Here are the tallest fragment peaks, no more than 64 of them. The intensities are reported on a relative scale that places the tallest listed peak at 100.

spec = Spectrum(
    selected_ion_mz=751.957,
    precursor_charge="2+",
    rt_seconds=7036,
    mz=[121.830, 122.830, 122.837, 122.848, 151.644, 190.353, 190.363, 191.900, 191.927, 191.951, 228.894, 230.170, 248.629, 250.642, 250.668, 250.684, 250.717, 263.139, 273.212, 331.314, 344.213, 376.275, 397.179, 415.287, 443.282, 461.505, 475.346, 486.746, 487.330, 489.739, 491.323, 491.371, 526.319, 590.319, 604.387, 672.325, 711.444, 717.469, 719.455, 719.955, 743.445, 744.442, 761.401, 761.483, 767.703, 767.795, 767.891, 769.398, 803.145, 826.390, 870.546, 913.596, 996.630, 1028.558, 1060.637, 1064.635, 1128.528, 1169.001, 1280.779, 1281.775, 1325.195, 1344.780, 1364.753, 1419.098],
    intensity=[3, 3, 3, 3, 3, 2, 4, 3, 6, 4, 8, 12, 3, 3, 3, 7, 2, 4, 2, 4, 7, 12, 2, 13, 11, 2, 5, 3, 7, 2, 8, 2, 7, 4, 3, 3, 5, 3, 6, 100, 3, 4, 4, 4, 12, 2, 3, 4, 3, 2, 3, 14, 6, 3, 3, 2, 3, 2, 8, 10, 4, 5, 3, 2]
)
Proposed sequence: [TMT6plex]-NVM[Oxidation]PVLEVK[TMT6plex]
Confidence in the match: 0.99
Modified residues: a TMT 6/10/11-plex tag on the N-terminus, oxidation on M3 and a TMT 6/10/11-plex tag on K9
Monoisotopic mass: 1501.8944 Da
Share of listed intensity explained: 53%
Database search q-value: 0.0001
Measured neutral mass: 1501.899 Da
Explained peaks: cleaved tag 230.170, b1 344.213, y1 376.275, a2 415.287, b2 443.282, y2 475.346, b3-CH4SO 526.319, b3 590.319, y3 604.387, y4 717.469, p-CH4SO++ 719.955, p-NH3++ 743.445, b5-NH3 769.398, y6 913.596, y7-CH4SO 996.630, b7 1028.558, y7 1060.637

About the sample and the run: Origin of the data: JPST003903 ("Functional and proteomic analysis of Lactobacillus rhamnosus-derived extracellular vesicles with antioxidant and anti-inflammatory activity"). Derived from Lacticaseibacillus rhamnosus. Enzyme: trypsin. MS2 fragmentation method: HCD.